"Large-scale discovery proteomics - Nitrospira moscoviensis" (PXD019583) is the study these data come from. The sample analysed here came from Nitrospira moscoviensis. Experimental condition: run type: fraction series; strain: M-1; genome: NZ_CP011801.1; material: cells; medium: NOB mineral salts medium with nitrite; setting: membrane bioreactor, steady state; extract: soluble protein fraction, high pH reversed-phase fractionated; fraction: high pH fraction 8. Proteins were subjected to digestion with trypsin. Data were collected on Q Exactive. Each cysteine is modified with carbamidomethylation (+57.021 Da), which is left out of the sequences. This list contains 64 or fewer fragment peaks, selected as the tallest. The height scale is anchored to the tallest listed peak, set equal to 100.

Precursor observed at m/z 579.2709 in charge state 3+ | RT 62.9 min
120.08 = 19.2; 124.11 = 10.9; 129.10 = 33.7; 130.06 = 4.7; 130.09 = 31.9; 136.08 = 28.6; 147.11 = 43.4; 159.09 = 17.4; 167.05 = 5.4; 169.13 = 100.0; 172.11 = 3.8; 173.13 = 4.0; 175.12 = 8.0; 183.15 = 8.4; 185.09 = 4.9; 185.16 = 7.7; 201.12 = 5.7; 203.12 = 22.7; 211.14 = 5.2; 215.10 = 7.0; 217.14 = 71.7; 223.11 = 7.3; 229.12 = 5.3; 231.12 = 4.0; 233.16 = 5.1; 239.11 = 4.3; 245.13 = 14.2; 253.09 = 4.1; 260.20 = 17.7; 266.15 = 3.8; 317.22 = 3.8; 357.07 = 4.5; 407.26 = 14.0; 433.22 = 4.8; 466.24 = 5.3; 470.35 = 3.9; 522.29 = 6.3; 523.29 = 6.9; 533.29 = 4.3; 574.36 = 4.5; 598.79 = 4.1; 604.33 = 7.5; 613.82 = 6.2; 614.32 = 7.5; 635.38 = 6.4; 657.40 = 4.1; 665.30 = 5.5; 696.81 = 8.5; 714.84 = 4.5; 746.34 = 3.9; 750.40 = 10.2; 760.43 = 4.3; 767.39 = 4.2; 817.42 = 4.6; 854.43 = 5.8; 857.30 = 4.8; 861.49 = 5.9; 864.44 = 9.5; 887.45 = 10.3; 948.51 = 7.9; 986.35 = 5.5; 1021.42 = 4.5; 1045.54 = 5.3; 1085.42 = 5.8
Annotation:
147.11 → y1
260.20 → y2
407.26 → y3
522.29 → y4
635.38 → y5
750.40 → y6
887.45 → y7
696.81 → y11^2
746.34 → y12^2
245.13 → b2
129.10 → y1-H2O
130.09 → y1-NH3
217.14 → a2
120.08 → Imm-F
Best match: IMVDENM[Oxidation]HDIDFLK (99%)
Molecular formula: C75H118N18O25S2; Precursor mass error: -2.8 ppm; Share of listed intensity explained: 41%; Bond coverage: 9 of 13; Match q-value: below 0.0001; Protein match: Putative Nitrite oxidoreductase, alpha subunit (NITMOv2_4538, A0A0K2GJY5); Stretches of unproven order: I1-M2, D4-M7
Probable co-eluting peptide: LVVHYHDPLTSPVSYAEGTVK (4+), giving y5 533.29, y6 604.33, y7 767.39, b7 864.44